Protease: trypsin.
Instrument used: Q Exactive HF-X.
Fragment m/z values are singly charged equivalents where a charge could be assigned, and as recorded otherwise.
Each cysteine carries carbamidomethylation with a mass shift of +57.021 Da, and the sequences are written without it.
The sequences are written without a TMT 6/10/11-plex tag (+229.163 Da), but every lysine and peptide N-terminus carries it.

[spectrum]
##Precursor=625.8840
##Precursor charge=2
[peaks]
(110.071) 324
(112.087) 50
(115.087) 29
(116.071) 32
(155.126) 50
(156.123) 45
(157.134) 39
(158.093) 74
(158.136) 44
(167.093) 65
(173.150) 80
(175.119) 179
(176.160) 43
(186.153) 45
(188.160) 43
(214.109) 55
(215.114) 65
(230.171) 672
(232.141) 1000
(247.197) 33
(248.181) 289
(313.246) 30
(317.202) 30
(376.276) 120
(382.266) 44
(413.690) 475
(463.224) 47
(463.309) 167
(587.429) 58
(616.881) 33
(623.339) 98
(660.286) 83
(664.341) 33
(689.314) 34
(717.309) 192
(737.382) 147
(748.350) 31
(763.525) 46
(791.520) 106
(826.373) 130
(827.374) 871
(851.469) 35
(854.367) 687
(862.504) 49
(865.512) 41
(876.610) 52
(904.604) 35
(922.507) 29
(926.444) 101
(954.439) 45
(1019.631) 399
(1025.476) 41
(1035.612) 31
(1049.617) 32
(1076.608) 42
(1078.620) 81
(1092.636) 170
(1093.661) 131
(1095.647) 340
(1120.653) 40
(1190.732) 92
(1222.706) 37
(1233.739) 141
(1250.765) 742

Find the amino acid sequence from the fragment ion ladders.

Precursor record: m/z 625.8840 | charge 2+ | neutral mass 1249.753 Da.

y ions read from the C-terminal end; the starting point is water plus a proton (19.018):
y1 175.119: +156.101 = R
y2 232.141: +57.022 = G
y(n) 664.341: +432.200 = a gap (residues unknown)
Subtract the last y ion from the whole peptide (MH+): 586.42 = K(+229.16) with the terminal +229.16

b ladder, starting at 1.007 for a proton, read from the N-terminus:
b1 587.429: +586.422 = K(+229.16) with the terminal +229.16
b3 791.520: +204.091 = a gap (could be F + G, in either order)
b4 904.604: +113.084 = L/I
b5 1019.631: +115.027 = D
Remainder from the last b ion to MH+ minus water: 213.12 = a gap (could be G + R, or N + V, in either order)

Result: K(204.091 Da)LDGR, incomplete where a mass is shown. L = Leu or Ile.

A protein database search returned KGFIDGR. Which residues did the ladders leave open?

- GF: calculated 204.090, observed 204.091
Calculated mass 1249.755 Da; observed 1249.753 Da.

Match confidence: 0.95
Peak identities: 175.12 y1 | 232.14 y2 | 664.34 y6 | 587.43 b1 | 791.52 b3 | 904.60 b4 | 1019.63 b5 | 158.09 y1-NH3 | 215.11 y2-NH3 | 763.53 a3 | 876.61 a4 | 616.88 precursor-H2O++ | 1250.77 precursor | 112.09 imm(R-NH3) | 230.17 whole tag